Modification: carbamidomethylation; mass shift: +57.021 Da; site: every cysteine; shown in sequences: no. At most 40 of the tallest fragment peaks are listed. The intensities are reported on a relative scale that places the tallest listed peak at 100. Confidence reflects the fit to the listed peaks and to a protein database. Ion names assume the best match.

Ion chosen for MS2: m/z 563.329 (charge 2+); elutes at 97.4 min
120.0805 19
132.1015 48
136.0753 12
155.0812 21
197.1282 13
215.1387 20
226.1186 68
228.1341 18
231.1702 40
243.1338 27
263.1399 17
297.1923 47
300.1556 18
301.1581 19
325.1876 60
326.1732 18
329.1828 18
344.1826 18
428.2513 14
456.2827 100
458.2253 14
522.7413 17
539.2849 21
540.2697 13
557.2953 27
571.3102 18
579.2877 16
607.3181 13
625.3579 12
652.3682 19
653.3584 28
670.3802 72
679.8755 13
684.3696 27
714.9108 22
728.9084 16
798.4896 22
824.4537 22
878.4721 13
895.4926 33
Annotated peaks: 132.10 = y1 +L | 231.17 = y2 +V | 456.28 = y5 +PGA | 243.13 = b2 +IE | 344.18 = b3 +T | 571.31 = b5 +LN | 670.38 = b6 +V | 824.45 = b8 +PG | 895.49 = b9 +A | 326.17 = b3-H2O | 652.37 = b6-H2O | 653.36 = b6-NH3 | 878.47 = b9-NH3 | 215.14 = a2 | 155.08 = internal PG | 197.13 = internal VP | 226.12 = internal PGA | 228.13 = internal LN | 325.19 = internal VPGA | 329.18 = internal TLN | 428.25 = internal TLNV | 458.23 = internal ETLN
ID: IETLNVPGAVL - 99%
PTMs: none
Calculated monoisotopic mass: 1124.6441 Da
From protein: ATP-dependent RNA helicase A (DHX9, Q08211)
Position in protein: 644-654
Species: Homo sapiens

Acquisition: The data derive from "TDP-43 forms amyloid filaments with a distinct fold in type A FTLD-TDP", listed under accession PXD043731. Material from Homo sapiens was analysed. The peptides come from proteins digested with chymotrypsin. These are HCD spectra acquired on Orbitrap Eclipse.